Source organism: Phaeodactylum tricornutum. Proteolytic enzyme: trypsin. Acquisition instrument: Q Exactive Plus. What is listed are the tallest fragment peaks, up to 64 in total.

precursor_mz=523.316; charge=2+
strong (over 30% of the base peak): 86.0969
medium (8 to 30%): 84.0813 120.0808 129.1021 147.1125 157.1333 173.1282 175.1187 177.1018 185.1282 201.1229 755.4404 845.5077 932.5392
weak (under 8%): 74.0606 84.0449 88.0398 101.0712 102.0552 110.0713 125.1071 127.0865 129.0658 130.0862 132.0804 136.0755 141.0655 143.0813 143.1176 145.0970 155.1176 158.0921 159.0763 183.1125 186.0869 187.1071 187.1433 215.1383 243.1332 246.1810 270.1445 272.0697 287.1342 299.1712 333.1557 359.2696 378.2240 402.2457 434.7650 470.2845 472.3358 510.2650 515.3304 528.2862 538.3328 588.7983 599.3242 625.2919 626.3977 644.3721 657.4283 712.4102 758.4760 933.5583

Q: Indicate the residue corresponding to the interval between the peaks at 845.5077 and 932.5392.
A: The gap equals 87.0315 and corresponds to serine (S), which has a residue mass of 87.0320.

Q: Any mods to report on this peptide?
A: No modification to report.

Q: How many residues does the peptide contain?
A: 10 residues.

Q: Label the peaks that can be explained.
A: y1 +K (147.11) | y2 +V (246.18) | y6 (657.43) | y7 +T (758.48) | y8 +S (845.51) | y9 +S (932.54) | b2 +LS (201.12) | y1-H2O (129.10) | y1-NH3 (130.09) | b2-H2O (183.11) | b3-H2O (270.14) | a2 (173.13) | internal-TG-H2O (141.07) | internal-GQ-CO (158.09) | internal-TG (159.08) | internal-GQ (186.09) | internal-TGQ (287.13) | internal-GQL (299.17) | imm T (74.06) | imm Q-NH3 (84.04) | imm K-NH3 (84.08) | imm L/I (86.10) | imm Q (101.07)

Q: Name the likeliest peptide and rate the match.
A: LSSTGQLLVK (0.99)

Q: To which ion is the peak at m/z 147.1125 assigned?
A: Ion: y1. m/z: 147.1125. Corresponds to the last residue (K), charge 1+.

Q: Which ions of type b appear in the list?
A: b2.

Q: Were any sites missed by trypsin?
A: Missed sites: 0.